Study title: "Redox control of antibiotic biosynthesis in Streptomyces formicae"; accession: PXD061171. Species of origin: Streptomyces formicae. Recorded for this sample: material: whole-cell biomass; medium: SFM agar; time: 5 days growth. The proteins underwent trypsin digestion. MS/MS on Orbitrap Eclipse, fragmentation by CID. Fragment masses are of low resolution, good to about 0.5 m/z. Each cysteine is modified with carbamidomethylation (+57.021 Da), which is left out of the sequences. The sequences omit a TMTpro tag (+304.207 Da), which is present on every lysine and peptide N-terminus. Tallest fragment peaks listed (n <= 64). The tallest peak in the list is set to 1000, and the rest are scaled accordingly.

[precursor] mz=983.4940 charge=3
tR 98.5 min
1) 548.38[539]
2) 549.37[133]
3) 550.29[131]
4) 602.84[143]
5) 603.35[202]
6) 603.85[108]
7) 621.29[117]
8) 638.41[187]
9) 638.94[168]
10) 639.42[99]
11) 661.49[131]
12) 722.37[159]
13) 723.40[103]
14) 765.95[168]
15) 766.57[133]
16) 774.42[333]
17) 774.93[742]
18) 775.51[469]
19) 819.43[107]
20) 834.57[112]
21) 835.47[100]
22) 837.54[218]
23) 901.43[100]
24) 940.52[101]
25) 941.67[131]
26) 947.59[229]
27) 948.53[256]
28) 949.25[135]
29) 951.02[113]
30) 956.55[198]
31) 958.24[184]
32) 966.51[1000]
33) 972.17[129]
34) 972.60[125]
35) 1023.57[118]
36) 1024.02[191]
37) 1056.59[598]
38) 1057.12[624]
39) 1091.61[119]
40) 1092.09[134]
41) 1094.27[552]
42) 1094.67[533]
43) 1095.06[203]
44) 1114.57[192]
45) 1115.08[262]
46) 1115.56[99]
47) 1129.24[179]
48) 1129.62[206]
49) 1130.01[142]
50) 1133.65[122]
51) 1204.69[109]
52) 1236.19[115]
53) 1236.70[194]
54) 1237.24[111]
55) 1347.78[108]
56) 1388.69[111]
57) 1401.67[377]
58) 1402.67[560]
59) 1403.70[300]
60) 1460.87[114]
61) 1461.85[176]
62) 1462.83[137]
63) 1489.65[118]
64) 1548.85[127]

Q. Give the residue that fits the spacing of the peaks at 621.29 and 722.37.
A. The interval measures 101.08 and matches threonine (T), residue mass 101.05.

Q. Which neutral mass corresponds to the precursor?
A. The m/z less the proton mass (1.00728), all multiplied by 3, is 2947.460 Da.

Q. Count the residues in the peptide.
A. 25 residues.

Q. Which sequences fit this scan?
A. VAYPVLWAAANSPSSFNFTACSGAR [high, 99%]

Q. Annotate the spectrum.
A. 621.29 [y6] | 722.37 [y7 +T] | 1401.67 [y13] | 837.54 [y16++ +ANS] | 638.41 [b3 +VAY] | 834.57 [b5 +PV] | 947.59 [b6 +L] | 1133.65 [b7 +W] | 1204.69 [b8 +A] | 1460.87 [b11 +AAN] | 774.93 [b12++ +S] | 1114.57 [b18++]

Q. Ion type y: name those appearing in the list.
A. y6, y7, y13 and y16.